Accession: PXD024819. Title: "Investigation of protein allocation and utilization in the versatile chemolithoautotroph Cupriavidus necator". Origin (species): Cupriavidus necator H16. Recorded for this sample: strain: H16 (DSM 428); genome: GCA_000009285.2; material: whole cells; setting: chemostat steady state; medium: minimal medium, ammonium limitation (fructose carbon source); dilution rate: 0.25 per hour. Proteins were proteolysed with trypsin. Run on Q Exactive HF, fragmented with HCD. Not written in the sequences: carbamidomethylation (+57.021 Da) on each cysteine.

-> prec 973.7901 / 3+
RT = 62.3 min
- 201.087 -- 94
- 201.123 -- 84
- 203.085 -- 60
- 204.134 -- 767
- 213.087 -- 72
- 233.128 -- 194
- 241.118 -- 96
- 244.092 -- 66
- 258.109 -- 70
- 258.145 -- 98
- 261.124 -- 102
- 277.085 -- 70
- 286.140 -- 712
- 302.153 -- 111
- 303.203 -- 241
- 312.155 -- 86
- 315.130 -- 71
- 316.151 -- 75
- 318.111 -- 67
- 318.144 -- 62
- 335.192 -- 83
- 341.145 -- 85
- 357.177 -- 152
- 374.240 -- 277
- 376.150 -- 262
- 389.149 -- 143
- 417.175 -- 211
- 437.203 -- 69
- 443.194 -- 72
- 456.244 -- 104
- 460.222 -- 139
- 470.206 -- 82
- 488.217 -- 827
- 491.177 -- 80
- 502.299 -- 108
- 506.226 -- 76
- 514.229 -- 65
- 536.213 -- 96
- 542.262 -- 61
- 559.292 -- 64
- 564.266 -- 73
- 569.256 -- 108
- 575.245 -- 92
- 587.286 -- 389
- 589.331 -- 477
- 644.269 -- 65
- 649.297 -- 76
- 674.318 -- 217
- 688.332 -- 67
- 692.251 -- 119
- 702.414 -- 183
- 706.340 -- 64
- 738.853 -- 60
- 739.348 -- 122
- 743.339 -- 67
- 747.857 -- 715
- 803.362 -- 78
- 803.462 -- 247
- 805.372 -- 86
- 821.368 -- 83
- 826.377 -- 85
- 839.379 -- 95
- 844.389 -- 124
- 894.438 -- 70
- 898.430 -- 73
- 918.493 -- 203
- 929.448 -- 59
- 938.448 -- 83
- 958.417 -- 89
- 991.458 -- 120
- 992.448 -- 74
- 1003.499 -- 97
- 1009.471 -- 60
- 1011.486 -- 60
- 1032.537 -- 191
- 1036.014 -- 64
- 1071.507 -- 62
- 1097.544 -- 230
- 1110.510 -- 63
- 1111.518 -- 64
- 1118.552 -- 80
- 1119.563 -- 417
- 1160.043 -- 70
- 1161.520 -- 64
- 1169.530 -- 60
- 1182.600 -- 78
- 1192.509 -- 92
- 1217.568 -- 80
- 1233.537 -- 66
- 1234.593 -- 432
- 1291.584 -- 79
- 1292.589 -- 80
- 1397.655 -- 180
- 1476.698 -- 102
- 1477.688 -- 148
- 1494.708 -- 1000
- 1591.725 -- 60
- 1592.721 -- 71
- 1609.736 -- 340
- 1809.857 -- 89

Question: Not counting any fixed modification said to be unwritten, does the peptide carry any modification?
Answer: Modifications to report: none.

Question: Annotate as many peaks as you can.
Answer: 201.123 = internal SL; 203.085 = internal MA; 204.134 = y2; 213.087 = internal DP; 233.128 = internal PY-CO; 258.145 = a3; 261.124 = internal PY; 286.140 = b3; 302.153 = internal AVM; 303.203 = y3; 316.151 = internal SLD; 374.240 = y4; 376.150 = internal DPY; 437.203 = internal STFT; 460.222 = a5; 470.206 = b5-H2O; 488.217 = b5; 491.177 = internal DPYD; 502.299 = y5; 559.292 = a6; 587.286 = b6; 589.331 = y6; 674.318 = b7; 692.251 = internal PYDSND; 702.414 = y7; 738.853 = y14-H2O(2+); 739.348 = y14-NH3(2+); 743.339 = b8-H2O; 747.857 = y14(2+); 803.462 = y8; 805.372 = y15(2+); 844.389 = b9-H2O; 918.493 = y9; 991.458 = b10-H2O; 1009.471 = b10; 1032.537 = y10; 1071.507 = y20-NH3(2+); 1110.510 = b11; 1111.518 = b11+i; 1119.563 = y11; 1217.568 = y12-NH3; 1234.593 = y12; 1397.655 = y13; 1476.698 = y14-H2O; 1477.688 = y14-NH3; 1494.708 = y14; 1591.725 = y15-H2O; 1592.721 = y15-NH3; 1609.736 = y15; 1809.857 = y17

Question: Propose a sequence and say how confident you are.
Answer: DAVMAVSSTFTSLDPYDSNDTLSQAVGK
Reliability: confident, 99%

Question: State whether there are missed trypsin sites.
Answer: None were missed.